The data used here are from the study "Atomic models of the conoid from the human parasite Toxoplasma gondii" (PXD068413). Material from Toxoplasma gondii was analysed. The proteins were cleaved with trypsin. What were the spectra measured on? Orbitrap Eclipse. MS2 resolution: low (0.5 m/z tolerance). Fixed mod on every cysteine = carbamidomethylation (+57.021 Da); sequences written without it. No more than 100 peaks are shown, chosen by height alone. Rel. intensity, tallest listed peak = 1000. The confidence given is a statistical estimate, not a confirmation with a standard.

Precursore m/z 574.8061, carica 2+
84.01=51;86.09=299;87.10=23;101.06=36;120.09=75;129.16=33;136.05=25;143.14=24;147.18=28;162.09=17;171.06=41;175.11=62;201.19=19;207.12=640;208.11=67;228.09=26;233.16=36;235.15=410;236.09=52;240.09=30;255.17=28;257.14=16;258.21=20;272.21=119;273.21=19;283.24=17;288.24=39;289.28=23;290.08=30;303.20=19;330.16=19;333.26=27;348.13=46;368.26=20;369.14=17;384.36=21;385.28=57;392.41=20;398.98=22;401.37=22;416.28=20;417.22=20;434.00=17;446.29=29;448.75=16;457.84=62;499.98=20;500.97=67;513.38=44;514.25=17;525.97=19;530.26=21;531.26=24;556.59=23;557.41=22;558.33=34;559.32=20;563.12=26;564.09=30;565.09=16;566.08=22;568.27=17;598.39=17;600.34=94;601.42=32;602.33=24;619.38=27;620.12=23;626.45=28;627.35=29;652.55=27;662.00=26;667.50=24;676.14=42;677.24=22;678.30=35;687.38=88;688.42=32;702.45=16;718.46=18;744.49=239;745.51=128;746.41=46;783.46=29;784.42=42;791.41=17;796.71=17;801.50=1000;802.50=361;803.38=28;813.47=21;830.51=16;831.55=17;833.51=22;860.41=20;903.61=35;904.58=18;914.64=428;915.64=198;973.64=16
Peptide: SFLGGSSQLPR (prob. 99%)
Formula: C50H81N15O16
Bond coverage: 9 of 10
Organism: Toxoplasma gondii
Precursor neutral mass: 1147.598 Da
Order taken from the database: S1-F2
Peak annotations: 86.09 [Imm-L/I]; 120.09 [Imm-F]; 175.11 [y1+]; 207.12 [a2+]; 235.15 [b2+]; 255.17 [y2-NH3+]; 272.21 [y2+]; 348.13 [b3+]; 368.26 [y3-NH3+]; 385.28 [y3+]; 513.38 [y4+]; 514.25 [y4+ 13C]; 600.34 [y5+]; 601.42 [y5+ 13C]; 687.38 [y6+]; 688.42 [y6+ 13C]; 744.49 [y7+]; 745.51 [y7+ 13C]; 783.46 [y8-H2O+]; 784.42 [y8-NH3+]; 801.50 [y8+]; 802.50 [y8+ 13C]; 860.41 [b9-NH3+]; 914.64 [y9+]; 915.64 [y9+ 13C]